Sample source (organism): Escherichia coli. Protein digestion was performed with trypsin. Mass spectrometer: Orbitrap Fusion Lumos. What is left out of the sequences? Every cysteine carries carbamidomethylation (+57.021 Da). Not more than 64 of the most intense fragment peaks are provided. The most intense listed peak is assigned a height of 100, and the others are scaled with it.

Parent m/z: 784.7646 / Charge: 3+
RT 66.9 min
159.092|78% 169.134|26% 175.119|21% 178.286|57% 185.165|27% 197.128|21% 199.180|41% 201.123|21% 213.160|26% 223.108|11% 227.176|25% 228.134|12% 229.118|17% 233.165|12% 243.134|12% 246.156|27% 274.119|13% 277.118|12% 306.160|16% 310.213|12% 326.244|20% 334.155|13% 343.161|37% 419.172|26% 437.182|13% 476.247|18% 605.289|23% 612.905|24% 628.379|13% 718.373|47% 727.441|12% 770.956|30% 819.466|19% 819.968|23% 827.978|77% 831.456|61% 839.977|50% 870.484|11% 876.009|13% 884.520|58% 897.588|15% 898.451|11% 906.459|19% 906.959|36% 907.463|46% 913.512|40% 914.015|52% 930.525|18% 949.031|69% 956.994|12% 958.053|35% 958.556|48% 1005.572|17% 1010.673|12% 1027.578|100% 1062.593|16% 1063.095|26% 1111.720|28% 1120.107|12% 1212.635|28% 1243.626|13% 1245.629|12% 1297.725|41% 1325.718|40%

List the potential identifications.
{"LDNLAFPLRDGIPVLLETEAR": "highly likely, 90%"}

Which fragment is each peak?
175.119 y1 | 201.123 a2 | 229.118 b2 | 246.156 y2 | 310.213 int. IPV | 326.244 int. VLL | 343.161 b3 | 476.247 y4 | 605.289 y5 | 718.373 y6 | 831.456 y7 | 839.977 y15^2 | 913.512 y16^2 | 914.015 y16^2+i | 930.525 y8 | 949.031 y17^2 | 1005.572 y18^2 | 1027.578 y9 | 1062.593 y19^2 | 1063.095 y19^2+i | 1120.107 y20^2 | 1212.635 b11 | 1297.725 a12 | 1325.718 b12

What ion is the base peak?
Assignment for m/z 1027.578: y9, i.e. the last 9 residues (PVLLETEAR), charge 1+.